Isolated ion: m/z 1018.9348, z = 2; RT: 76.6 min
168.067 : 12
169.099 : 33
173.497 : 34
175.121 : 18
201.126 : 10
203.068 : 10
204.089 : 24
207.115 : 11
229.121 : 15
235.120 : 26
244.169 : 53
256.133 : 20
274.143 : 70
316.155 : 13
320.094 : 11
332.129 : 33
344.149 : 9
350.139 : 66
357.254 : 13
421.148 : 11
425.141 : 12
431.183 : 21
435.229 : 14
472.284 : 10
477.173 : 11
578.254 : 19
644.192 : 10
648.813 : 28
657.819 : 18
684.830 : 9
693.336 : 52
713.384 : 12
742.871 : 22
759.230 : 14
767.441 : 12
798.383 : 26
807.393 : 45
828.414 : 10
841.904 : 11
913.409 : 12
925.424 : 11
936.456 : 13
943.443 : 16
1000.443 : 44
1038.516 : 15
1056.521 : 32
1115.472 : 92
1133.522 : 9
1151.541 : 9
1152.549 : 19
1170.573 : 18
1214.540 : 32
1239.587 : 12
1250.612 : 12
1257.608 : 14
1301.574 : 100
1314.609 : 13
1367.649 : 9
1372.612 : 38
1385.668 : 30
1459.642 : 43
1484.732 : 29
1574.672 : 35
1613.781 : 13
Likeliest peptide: FSDLDSASVDSDM(diox)YDLPK 0.90
Modified residues: dioxidation on M13
Formula: C86H129N19O36S
Monoisotopic mass: 2035.8568 Da
Cleavages seen: 13 of 17
Fragment ions: 1301.57 = y(11); 1115.47 = y(9); 350.14 = b(3); 244.17 = y(2); 1000.44 = y(8); 1459.64 = y(13); 1372.61 = y(12); 1574.67 = y(14); 332.13 = b(3)-18; 1214.54 = y(10); 798.38 = y(6); 431.18 = SDLD internal; 578.25 = b(5); 229.12 = DL internal; 357.25 = y(3); 316.16 = SDL internal; 913.41 = y(7); 207.12 = a(2); 201.13 = DL-28 internal; 472.28 = y(4); 203.07 = SD internal; 344.15 = DLD internal

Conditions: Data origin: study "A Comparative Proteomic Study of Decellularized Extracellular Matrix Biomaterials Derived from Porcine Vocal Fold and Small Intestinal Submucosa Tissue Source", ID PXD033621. Species sampled: Sus scrofa. Vocal fold dECM made by NaCl lysis, nuclease and isopropanol washes, then cryomilling. Lysates run as a single stacking gel band, reduced with DTT, alkylated with iodoacetic acid, trypsin digested. Nano-LC C18 3 h gradient, Orbitrap Fusion, HCD top speed. Sample details: material: small intestinal submucosa; treatment: decellularized (commercial). The protein sample was treated with trypsin for digestion. Mass spectrometer: Orbitrap Fusion.